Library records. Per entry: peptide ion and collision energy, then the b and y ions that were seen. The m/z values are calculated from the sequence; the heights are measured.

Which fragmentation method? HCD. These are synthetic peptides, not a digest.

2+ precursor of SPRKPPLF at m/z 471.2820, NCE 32
166.086   90 "y1"
185.092   40 "b2"
279.170   40 "y2"
283.674   609 "b5²⁺"
332.200   749 "b6²⁺"
341.193   110 "b3"
376.223   110 "y3"
379.240   30 "y6²⁺"
388.742   999 "b7²⁺"
427.766   80 "y7²⁺"
469.288   370 "b4"
473.276   230 "y4"
566.341   230 "b5"
601.371   30 "y5"
663.394   40 "b6"
757.472   30 "y6"
776.478   70 "b7"

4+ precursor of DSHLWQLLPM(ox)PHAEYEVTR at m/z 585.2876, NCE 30
175.119   30 "y1"
320.148   20 "b5²⁺"
340.125   70 "b3"
375.235   40 "y3"
384.177   90 "b6²⁺"
440.719   60 "b7²⁺"
449.212   100 "y11³⁺"
453.209   150 "b4"
502.743   150 "y8²⁺"
504.278   20 "y4"
551.270   320 "y9²⁺"
624.788   50 "y10²⁺"
639.289   100 "b5"
667.341   70 "y5"
673.314   999 "y11²⁺"
729.856   110 "y12²⁺"
767.347   390 "b6"
786.398   30 "y13²⁺"
796.384   70 "y6"
867.421   130 "y7"
880.431   370 "b7"
1004.480   30 "y8"
1101.532   480 "y9"

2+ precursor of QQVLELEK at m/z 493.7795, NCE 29
147.113   360 "y1"
257.124   90 "b2"
276.155   230 "y2"
365.721   40 "y6²⁺"
389.239   430 "y3"
518.282   609 "y4"
598.320   30 "b5"
631.366   999 "y5"
730.435   859 "y6"
858.493   40 "y7"

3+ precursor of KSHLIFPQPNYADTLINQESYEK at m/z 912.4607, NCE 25
476.274   250 "b8²⁺"
579.361   416 "b5"
655.293   166 "y5"
663.354   500 "b11²⁺"
698.872   416 "b12²⁺"
726.430   500 "b6"
756.386   166 "b13²⁺"
806.910   500 "b14²⁺"
863.452   999 "b15²⁺"
892.921   583 "y15²⁺"
897.395   999 "y7"
919.994   416 "b16²⁺"
951.541   666 "b8"
1005.476   333 "y17²⁺"
1010.479   999 "y8"
1079.010   250 "y18²⁺"
1123.563   166 "y9"
1339.638   166 "y11"
1410.675   250 "y12"
1687.781   250 "y14"

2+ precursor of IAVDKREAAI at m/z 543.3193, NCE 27
132.102   80 "y1"
185.128   420 "b2"
203.139   40 "y2"
284.197   70 "b3"
344.211   80 "y6²⁺"
399.224   90 "b4"
401.725   80 "y7²⁺"
442.253   120 "b8²⁺"
451.259   589 "y8²⁺"
477.772   350 "b9²⁺"
486.777   999 "y9²⁺"
559.320   80 "y5"
687.415   280 "y6"
802.442   380 "y7"
883.500   40 "b8"
901.510   410 "y8"
972.547   180 "y9"

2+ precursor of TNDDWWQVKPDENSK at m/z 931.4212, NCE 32
147.113   50 "y1"
216.098   140 "b2"
234.145   130 "y2"
331.125   90 "b3"
348.188   110 "y3"
446.152   320 "b4"
477.230   190 "y4"
592.257   60 "y5"
615.809   60 "y10²⁺"
632.231   210 "b5"
689.310   999 "y6"
708.849   150 "y11²⁺"
757.831   10 "b12²⁺"
766.362   90 "y12²⁺"
817.405   569 "y7"
818.310   50 "b6"
823.876   50 "y13²⁺"
880.897   20 "y14²⁺"
916.473   310 "y8"
946.369   70 "b7"
1044.532   210 "y9"
1045.437   80 "b8"
1230.611   310 "y10"
1270.585   10 "b10"
1385.612   40 "b11"
1416.691   50 "y11"
1628.698   10 "b13"
1646.745   20 "y13"

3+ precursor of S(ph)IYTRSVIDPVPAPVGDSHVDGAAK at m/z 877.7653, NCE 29
147.113   30 "y1"
218.150   10 "y2"
281.090   20 "b2"
346.208   40 "y4"
461.235   30 "y5"
478.725   30 "y10²⁺"
528.259   20 "y11²⁺"
560.304   20 "y6"
576.786   959 "y12²⁺"
606.787   120 "b10²⁺"
612.304   100 "y13²⁺"
656.321   20 "b11²⁺"
660.831   999 "y14²⁺"
697.363   30 "y7"
704.847   30 "b12²⁺"
758.891   30 "y16²⁺"
784.395   90 "y8"
816.405   20 "y17²⁺"
887.402   70 "b7"
899.422   30 "y9"
956.443   170 "y10"
1000.486   80 "b8"
1055.512   40 "y11"
1115.513   370 "b9"
1152.564   390 "y12"
1223.601   60 "y13"
1311.634   400 "b11"
1320.654   529 "y14"
1479.724   40 "b13"